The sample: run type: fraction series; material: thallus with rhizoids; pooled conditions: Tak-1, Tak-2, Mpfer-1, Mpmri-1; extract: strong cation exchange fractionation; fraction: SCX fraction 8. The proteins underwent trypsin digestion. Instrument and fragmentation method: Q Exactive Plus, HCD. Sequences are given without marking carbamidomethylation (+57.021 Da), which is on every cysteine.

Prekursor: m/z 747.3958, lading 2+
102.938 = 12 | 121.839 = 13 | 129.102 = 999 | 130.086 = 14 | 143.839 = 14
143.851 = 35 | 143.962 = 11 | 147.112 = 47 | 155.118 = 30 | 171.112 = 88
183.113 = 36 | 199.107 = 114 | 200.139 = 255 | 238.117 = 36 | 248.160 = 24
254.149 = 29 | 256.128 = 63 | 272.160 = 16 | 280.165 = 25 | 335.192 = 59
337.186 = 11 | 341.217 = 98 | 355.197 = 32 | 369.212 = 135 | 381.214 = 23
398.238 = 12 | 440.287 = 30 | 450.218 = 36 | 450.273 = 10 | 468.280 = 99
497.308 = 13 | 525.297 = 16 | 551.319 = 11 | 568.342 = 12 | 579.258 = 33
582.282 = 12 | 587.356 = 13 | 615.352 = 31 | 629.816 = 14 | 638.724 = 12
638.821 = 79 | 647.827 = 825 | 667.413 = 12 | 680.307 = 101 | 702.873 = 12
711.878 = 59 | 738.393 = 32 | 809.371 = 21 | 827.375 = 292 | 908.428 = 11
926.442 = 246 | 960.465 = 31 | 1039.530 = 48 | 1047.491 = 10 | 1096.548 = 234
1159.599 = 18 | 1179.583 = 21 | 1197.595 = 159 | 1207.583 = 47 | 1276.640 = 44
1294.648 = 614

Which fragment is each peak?
y1 at 147.112; y2 at 248.160; y3 at 335.192; y4 at 450.218; y5 at 579.258; y6 at 680.307; y7 at 827.375; y8 at 926.442; y9 at 1039.530; y10 at 1096.548; y11 at 1197.595; y12 at 1294.648; y12^2+ at 647.827; y13^2+ at 711.878; b2 at 200.139; b4 at 398.238; b6 at 568.342; b7 at 667.413; b11 at 1159.599; y1-H2O at 129.102; y1-NH3 at 130.086; y7-H2O at 809.371; y8-H2O at 908.428; y11-H2O at 1179.583; y12-H2O at 1276.640; y12-H2O^2+ at 638.821; y13-H2O^2+ at 702.873; b2-NH3 at 183.113; b3-NH3 at 280.165; b4-NH3 at 381.214; b6-NH3 at 551.319; prec-H2O^2+ at 738.393; internal GL at 171.112; internal PT at 199.107; internal PTG-H2O at 238.117; internal TGL-H2O at 254.149; internal PTG at 256.128; internal TGL at 272.160; internal PTGL at 369.212; internal PTGLV at 468.280; internal PTGLVF at 615.352

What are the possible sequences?
1) AKPTGLVFTEDSTK (high)